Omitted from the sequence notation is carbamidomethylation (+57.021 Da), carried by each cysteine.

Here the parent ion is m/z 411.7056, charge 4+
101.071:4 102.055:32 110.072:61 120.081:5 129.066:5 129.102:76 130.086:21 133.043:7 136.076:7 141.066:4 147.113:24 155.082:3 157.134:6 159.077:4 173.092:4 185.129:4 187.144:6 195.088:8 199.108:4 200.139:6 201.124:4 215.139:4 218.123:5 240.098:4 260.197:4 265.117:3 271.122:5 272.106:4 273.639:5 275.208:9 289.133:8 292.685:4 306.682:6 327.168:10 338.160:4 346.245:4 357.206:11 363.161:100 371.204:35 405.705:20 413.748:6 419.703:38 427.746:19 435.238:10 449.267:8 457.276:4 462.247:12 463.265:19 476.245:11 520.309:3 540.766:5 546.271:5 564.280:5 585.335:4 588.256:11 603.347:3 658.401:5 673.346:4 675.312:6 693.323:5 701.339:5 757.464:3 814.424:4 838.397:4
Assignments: y1 147.113, y2 275.208, y3 435.238, y3++ 218.123, y4 564.280, y5 693.323, b2 195.088, b6++ 363.161, b7 838.397, b7++ 419.703, b8++ 476.245, b9++ 540.766, y1-H2O 129.102, y1-NH3 130.086, y4-H2O 546.271, y4-H2O++ 273.639, y5-H2O 675.312, y5-H2O++ 338.160, internal-CK 289.133, internal-VRD 371.204, imm(E) 102.055, imm(H) 110.072, imm(C(cam)) 133.043
Matches:
1. HGCVRDLLEECKK: 99%
PTMs: only the fixed ones
Elemental formula: C67H114N22O22S2
Calculated monoisotopic mass: 1642.7919 Da
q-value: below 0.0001
Source protein: Ubiquitin carboxyl-terminal hydrolase 7 (Usp7, Q6A4J8)
Location: 916-928
Protein's organism: Mus musculus

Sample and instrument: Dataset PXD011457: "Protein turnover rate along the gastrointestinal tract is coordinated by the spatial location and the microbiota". organism=Mus musculus. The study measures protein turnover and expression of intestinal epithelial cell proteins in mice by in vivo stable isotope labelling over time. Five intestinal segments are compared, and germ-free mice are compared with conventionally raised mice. Proteolysis was carried out with trypsin. Peptide fragmentation: HCD.